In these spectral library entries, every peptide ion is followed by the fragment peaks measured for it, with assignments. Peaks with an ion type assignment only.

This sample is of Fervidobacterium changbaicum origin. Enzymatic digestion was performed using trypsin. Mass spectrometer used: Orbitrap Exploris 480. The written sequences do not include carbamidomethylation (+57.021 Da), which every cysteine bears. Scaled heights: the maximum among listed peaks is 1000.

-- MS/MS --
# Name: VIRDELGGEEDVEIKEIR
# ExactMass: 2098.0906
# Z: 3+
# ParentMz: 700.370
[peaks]
175.12/464 y1
185.17/209 a2
229.12/176 int(VE)
288.20/609 y2
329.72/218 y5++
342.20/524 int(VEI)
385.23/203 y6-H2O++
417.24/265 y3
443.77/328 y7++
501.28/129 y8++
545.34/614 y4
607.29/219 b11++
613.33/201 b5
658.42/595 y5
694.71/190 p-NH3+++
726.41/295 b6
783.43/201 b7
787.47/943 y6
840.46/351 b8
886.53/317 y7
969.50/485 b9
1001.56/334 y8
1098.53/164 b10
1130.59/144 y9
1213.57/1000 b11
1441.69/279 b13
Reliability: confident

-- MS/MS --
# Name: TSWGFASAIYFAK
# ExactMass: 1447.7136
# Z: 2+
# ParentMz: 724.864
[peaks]
120.08/1000 imm. F
129.10/153 y1-H2O
136.08/109 imm. Y
147.11/70 y1
159.09/444 imm. W
161.09/74 a2
189.09/62 b2
201.12/52 y2-NH3
365.22/76 y3
528.28/78 y4
808.37/91 b8
870.47/98 y8
1017.55/72 y9
1074.56/131 y10
Reliability: confident

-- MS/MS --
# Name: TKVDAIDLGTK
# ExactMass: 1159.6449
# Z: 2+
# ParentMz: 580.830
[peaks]
129.10/1000 y1-H2O
130.09/62 y1-NH3
147.11/99 y1
212.14/44 b2-H2O
230.15/239 b2
248.16/40 y2
286.14/31 int(VDA)
305.18/136 y3
311.21/44 b3-H2O
329.22/91 b3
415.18/49 int(DAID)
418.27/194 y4
530.30/96 y10++
533.29/94 y5
717.41/106 y7
832.44/324 y8
913.49/57 b9
931.51/486 y9
Reliability: confident

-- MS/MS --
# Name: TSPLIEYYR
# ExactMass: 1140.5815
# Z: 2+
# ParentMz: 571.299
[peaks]
136.08/641 imm. Y
161.09/372 a2
175.12/331 y1
189.09/176 b2
477.26/231 y7++
501.25/170 y3
630.29/510 y4
743.37/1000 y5
856.46/626 y6
953.51/576 y7
Reliability: confident

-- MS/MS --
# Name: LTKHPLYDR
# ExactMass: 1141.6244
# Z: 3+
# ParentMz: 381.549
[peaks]
136.08/253 imm. Y
158.09/74 y1-NH3
175.12/503 y1
187.14/82 a2
197.13/62 b2-H2O
215.14/47 b2
332.18/177 y5++
367.21/93 int(TKH)
391.70/125 y6-H2O++
400.71/242 y6++
453.21/313 y3
462.28/99 b4-H2O
515.28/88 y8++
566.29/188 y4
646.32/92 y5-NH3
663.35/1000 y5
800.40/169 y6
Reliability: confident

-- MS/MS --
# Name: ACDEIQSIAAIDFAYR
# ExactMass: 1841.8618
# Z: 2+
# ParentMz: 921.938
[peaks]
133.04/110 imm. C(cam)
136.08/69 imm. Y
175.12/234 y1
204.08/91 a2
232.07/307 b2
242.15/65 int(IQ)
245.08/222 int(DE)
276.07/156 int(CD)
329.18/40 int(IQS)
338.18/102 y2
347.10/351 b3
358.16/119 int(DEI)
405.11/218 int(CDE)
409.22/98 y3
448.15/100 a4
458.13/100 b4-H2O
476.14/466 b4
518.19/87 int(CDEI)
556.29/535 y4
561.24/162 a5
571.22/46 b5-H2O
589.23/111 b5
671.31/293 y5
784.40/205 y6
855.43/438 y7
899.40/44 b8-H2O
926.47/1000 y8
1039.56/367 y9
1126.59/813 y10
1236.63/122 y11-H2O
1237.63/243 y11-NH3
1254.65/907 y11
1367.73/229 y12
1479.73/50 y13-NH3
Reliability: confident